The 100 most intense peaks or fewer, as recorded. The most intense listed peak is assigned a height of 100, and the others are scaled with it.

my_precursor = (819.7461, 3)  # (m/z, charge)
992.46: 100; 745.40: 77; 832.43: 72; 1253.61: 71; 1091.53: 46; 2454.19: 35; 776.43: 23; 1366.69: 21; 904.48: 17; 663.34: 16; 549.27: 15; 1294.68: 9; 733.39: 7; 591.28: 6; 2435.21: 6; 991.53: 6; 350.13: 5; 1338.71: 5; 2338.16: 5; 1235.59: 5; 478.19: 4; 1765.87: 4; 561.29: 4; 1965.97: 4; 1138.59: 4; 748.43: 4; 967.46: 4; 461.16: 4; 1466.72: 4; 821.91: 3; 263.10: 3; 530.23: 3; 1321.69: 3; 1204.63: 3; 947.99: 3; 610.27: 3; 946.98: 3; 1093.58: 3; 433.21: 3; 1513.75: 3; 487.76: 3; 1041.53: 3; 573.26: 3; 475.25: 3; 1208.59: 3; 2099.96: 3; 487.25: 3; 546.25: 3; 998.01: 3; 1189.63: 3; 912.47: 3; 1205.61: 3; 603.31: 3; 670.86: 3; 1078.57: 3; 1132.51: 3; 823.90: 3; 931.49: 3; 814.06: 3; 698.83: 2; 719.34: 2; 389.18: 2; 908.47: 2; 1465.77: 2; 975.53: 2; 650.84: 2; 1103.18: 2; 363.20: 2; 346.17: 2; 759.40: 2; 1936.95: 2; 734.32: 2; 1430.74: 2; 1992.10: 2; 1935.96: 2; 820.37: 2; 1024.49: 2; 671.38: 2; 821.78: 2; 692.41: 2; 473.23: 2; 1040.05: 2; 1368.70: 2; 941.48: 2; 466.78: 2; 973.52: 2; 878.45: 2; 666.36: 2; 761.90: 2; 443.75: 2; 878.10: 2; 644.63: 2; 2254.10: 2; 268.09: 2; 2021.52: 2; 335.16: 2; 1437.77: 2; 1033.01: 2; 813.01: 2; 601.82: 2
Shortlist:
1) KSATFQIQSFDIVC[+57.0215]SPVWTSR - very strong
PTMs: carbamidomethylation on C14; Chemical formula: C110H169N29O33S; Theoretical neutral mass: 2456.2158 Da; Source protein: Collagen alpha-1(XII) chain (Col12a1, Q60847); Location: 2699-2719; Organism: Mus musculus
Matched peaks:
263.10 → int FD
346.17 → y3-NH3
350.13 → int SFD
363.20 → y3
443.75 → b8-H2O++
478.19 → int QSFD
487.76 → b9-NH3++
549.27 → y4
561.29 → b10-NH3++
663.34 → b6
733.39 → b13++
745.40 → y6
748.43 → a7
759.40 → b7-NH3
776.43 → b7
814.06 → p-NH3+++
832.43 → y7
904.48 → b8
991.53 → b9
992.46 → y8
1091.53 → y9
1138.59 → b10
1204.63 → y10
1235.59 → b11-H2O
1253.61 → b11
1338.71 → a12
1366.69 → b12
1437.77 → a13
1465.77 → b13
1466.72 → y12

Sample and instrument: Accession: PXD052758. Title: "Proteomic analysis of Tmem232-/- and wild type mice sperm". The origin of the sample is Mus musculus. Sample details: material: sperm from caudal epididymis; time: 8 weeks old; multiplexed genotypes: Tmem232 knockout and wild type. The sample was digested using trypsin. Run on timsTOF Pro. Fragment m/z values are singly charged equivalents where a charge could be assigned, and as recorded otherwise.